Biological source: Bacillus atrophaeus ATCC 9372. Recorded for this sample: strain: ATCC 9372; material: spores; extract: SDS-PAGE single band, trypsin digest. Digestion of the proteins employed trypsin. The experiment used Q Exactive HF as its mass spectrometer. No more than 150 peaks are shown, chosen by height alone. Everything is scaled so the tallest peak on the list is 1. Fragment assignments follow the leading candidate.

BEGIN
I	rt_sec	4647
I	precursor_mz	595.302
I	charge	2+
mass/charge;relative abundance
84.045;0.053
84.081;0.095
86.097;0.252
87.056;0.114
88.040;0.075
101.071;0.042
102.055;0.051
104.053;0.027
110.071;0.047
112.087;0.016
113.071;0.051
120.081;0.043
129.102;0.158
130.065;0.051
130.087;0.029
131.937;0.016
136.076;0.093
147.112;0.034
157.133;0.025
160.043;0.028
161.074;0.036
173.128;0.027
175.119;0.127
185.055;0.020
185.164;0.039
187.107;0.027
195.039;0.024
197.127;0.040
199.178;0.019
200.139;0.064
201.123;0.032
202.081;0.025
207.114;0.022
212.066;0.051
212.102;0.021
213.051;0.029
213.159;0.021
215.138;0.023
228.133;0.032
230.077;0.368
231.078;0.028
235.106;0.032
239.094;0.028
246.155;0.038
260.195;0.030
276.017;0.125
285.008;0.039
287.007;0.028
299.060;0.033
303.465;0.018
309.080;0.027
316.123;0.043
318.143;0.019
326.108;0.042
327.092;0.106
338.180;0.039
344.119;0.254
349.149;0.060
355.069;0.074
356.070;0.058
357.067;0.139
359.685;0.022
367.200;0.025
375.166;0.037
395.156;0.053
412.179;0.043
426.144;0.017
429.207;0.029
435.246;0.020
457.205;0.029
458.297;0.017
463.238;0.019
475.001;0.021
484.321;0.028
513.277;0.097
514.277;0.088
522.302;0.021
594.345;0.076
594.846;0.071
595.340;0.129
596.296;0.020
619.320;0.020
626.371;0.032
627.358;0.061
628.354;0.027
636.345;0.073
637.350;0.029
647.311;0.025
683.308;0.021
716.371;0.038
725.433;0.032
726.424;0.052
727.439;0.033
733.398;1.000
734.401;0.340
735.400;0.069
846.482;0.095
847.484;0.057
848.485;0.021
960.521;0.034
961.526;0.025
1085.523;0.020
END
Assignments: 175.119 y1 +R, 246.155 y2 +A, 522.302 y4 +YL, 636.345 y5 +N, 733.398 y6 +P, 367.200 y6++, 846.482 y7 +L, 960.521 y8 +N, 230.077 b2 +DN, 344.119 b3 +N, 457.205 b4 +L, 619.320 y5-NH3, 716.371 y6-NH3, 212.066 b2-H2O, 213.051 b2-NH3, 326.108 b3-H2O, 327.092 b3-NH3, 88.040 a1, 202.081 a2, 316.123 a3, 429.207 a4, 200.139 internal-NL-CO, 212.102 internal-PN, 228.133 internal-NL, 375.166 internal-PNY, 86.097 imm(L/I), 87.056 imm(N), 112.087 imm(R-NH3), 136.076 imm(Y), 231.078 b2 13C, 637.350 y5 13C, 734.401 y6 13C, 735.400 y6 13C2, 847.484 y7 13C, 848.485 y7 13C2, 961.526 y8 13C
Match: DNNLPNYLAR
Reliability: confident, 99%
Molecular formula: C51H80N16O17 | Explained intensity: 57% | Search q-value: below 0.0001 | Protein's organism: Bacillus atrophaeus | Residues the ladder does not order: D1-N2, Y7-L8